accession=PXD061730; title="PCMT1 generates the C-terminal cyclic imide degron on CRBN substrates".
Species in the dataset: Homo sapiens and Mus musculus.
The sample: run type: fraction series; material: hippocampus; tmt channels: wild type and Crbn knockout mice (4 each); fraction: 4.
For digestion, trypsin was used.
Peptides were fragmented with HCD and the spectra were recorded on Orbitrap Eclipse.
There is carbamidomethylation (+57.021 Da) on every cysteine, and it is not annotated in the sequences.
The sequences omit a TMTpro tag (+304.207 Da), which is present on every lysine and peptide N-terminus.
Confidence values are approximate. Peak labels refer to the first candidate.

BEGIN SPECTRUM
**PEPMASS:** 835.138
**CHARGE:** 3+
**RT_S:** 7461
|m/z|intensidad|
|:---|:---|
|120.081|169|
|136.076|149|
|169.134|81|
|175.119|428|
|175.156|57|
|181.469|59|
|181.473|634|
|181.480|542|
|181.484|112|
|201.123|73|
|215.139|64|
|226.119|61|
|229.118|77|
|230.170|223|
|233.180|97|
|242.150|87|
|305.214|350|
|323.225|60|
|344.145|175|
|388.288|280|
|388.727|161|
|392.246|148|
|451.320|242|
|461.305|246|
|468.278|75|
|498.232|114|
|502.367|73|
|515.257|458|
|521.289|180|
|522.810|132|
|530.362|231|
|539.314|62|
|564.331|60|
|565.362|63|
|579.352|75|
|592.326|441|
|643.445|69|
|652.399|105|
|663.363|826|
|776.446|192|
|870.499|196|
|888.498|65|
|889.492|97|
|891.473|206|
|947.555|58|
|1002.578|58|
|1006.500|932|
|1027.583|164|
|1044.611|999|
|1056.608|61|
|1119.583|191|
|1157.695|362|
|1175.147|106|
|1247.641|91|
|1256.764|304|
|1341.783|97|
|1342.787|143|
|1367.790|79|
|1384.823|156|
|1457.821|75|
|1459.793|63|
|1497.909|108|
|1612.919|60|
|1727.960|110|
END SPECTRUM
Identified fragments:
175.119 → y1 +R
515.257 → y4 +PQD
947.555 → y5 +K
1044.611 → y6 +P
522.810 → y6 2+
1157.695 → y7 +L
579.352 → y7 2+
1256.764 → y8 +V
1384.823 → y9 +Q
1497.909 → y10 +L
1612.919 → y11 +D
1727.960 → y12 +D
392.246 → b1 +S
521.289 → b2 +E
592.326 → b3 +A
663.363 → b4 +A
776.446 → b5 +L
891.473 → b6 +D
1006.500 → b7 +D
1119.583 → b8 +L
1247.641 → b9 +Q
1459.793 → b11 +VL
498.232 → y4-NH3
1027.583 → y6-NH3
1367.790 → y9-NH3
564.331 → a3
201.123 → internal LD-CO
226.119 → internal PQ
229.118 → internal LD
242.150 → internal LQ
344.145 → internal LDD
502.367 → internal PK-CO
530.362 → internal PK
643.445 → internal LPK
870.499 → internal PKPQD
305.214 → whole tag
Call: SEAALDDLQVLPKPQDR - near certain
Modifications: only the fixed ones
Theoretical neutral mass: 2502.3939 Da
Intensity explained: 67%
Source protein: Capping protein inhibiting regulator of actin like (Cracdl, E9Q3M9)
Protein's organism: Mus musculus
Neutral mass: 2502.392 Da